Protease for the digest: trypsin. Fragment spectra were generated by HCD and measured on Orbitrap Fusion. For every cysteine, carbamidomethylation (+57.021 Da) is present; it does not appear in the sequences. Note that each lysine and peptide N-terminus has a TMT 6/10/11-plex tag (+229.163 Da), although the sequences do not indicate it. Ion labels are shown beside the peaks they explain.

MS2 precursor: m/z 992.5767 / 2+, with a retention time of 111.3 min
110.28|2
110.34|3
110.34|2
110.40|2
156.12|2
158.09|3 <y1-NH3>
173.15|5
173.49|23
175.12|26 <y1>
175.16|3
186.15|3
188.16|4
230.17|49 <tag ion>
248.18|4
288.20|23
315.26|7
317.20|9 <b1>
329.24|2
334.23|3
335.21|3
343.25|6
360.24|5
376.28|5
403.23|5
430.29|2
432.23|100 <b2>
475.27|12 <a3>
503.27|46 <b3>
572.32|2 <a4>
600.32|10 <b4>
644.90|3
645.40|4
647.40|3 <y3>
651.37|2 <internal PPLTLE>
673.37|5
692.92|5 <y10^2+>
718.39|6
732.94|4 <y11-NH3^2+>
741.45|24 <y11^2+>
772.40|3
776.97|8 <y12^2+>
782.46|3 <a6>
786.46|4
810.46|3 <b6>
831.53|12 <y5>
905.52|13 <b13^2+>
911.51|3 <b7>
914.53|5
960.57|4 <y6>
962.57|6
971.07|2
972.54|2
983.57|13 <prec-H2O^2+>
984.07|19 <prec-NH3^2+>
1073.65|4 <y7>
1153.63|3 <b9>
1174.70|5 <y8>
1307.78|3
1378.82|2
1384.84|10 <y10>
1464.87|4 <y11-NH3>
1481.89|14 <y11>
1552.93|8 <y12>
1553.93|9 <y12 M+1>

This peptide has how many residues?
It has 14 residues.

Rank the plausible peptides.
SDAPPLTLEAIKDR
Confidence: almost certain

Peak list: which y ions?
y1, y3, y5, y6, y7, y8, y10, y11 and y12.

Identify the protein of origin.
Acyl carrier protein (A0A8D1WW27), residues 117 to 130; the same sequence is also encoded elsewhere (other genes: 3).

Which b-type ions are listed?
b1, b2, b3, b4, b6, b7, b9 and b13.